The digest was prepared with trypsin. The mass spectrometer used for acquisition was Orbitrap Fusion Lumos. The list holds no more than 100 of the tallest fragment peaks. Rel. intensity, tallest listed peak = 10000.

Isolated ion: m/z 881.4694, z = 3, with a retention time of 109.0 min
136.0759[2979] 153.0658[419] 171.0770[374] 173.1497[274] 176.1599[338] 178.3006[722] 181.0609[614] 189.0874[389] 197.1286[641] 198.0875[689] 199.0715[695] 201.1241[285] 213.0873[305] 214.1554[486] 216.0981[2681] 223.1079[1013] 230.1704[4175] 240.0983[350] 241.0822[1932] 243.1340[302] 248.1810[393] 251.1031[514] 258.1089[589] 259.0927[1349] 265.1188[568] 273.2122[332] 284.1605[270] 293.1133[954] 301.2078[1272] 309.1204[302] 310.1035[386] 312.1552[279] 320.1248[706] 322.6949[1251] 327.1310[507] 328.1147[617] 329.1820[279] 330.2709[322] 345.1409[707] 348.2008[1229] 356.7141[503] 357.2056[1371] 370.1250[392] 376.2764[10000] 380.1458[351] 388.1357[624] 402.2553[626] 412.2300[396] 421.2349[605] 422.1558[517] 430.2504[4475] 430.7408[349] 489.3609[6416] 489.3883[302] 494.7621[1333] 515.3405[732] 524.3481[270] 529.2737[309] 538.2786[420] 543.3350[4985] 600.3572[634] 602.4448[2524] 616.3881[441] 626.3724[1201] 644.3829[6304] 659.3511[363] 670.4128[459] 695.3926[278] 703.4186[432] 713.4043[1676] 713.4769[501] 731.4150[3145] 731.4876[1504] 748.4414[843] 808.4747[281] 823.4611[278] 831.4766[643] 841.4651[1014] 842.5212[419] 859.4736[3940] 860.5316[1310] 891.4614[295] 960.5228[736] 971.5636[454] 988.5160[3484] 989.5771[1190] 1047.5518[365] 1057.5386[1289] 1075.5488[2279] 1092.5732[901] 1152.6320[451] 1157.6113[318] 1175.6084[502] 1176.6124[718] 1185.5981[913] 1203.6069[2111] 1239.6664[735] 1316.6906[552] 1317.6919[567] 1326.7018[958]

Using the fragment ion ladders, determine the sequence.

The neutral mass of the precursor (m/z 881.4694, 3+) is 2641.386 Da.

y series, read from the C-terminus, beginning at water plus a proton (19.018):
y1 376.2764: +357.2586 = K(+229.16)
y2 489.3609: +113.0845 = L/I
y3 602.4448: +113.0839 = L/I
y4 731.4876: +129.0428 = E
y5 860.5316: +129.0440 = E
y6 989.5771: +129.0455 = E
y7 1152.6320: +163.0549 = Y
y8 1239.6664: +87.0344 = S
y9 1326.7018: +87.0354 = S
What remains between the final y ion and the whole peptide (MH+)? 1315.69 = residues not identified by this step

b ions read from the N-terminal end; the starting point is a proton (1.007):
b1 301.2078: +300.2005 = A with the terminal +229.16
b2 430.2504: +129.0426 = E
b3 543.3350: +113.0846 = L/I
b4 644.3829: +101.0479 = T
b5 731.4150: +87.0321 = S
b6 859.4736: +128.0586 = Q
b7 988.5160: +129.0424 = E
b8 1075.5488: +87.0328 = S
b9 1203.6069: +128.0581 = Q
b10 1316.6906: +113.0837 = L/I

For the matched peptide, (+229.16)-AEITSQESQISSYEEELLK(+229.16), the calculated mass is 2641.374 Da. The mass differences alone cannot distinguish L from I.

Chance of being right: 0.99
Identified fragments: immonium Y = 136.0759 | TS-H2O internal = 171.0770 | TS internal = 189.0874 | SQ-H2O internal = 198.0875 | IS internal = 201.1241 | SQ internal = 216.0981 | SY-CO internal = 223.1079 | cleaved tag = 230.1704 | QE-H2O internal = 240.0983 | EE-H2O internal = 241.0822 | EI internal = 243.1340 | SY internal = 251.1031 | QE internal = 258.1089 | EE internal = 259.0927 | YE-CO internal = 265.1188 | a1 = 273.2122 | YE internal = 293.1133 | b1 = 301.2078 | SQE-H2O internal = 327.1310 | SQI internal = 329.1820 | SQE internal = 345.1409 | EEE-H2O internal = 370.1250 | y1 = 376.2764 | SYE internal = 380.1458 | EEE internal = 388.1357 | a2 = 402.2553 | YEE internal = 422.1558 | b2 = 430.2504 | y2 = 489.3609 | a3 = 515.3405 | b3 = 543.3350 | y3 = 602.4448 | a4 = 616.3881 | b4-H2O = 626.3724 | b4 = 644.3829 | a5 = 703.4186 | b5-H2O = 713.4043 | y4-H2O = 713.4769 | b5 = 731.4150 | y4 = 731.4876 | a6 = 831.4766 | b6-H2O = 841.4651 | y5-H2O = 842.5212 | b6 = 859.4736 | y5 = 860.5316 | a7 = 960.5228 | y6-H2O = 971.5636 | b7 = 988.5160 | y6 = 989.5771 | a8 = 1047.5518 | b8-H2O = 1057.5386 | b8 = 1075.5488 | y7 = 1152.6320 | a9 = 1175.6084 | a9 M+1 = 1176.6124 | b9-H2O = 1185.5981 | b9 = 1203.6069 | y8 = 1239.6664 | b10 = 1316.6906 | b10 M+1 = 1317.6919 | y9 = 1326.7018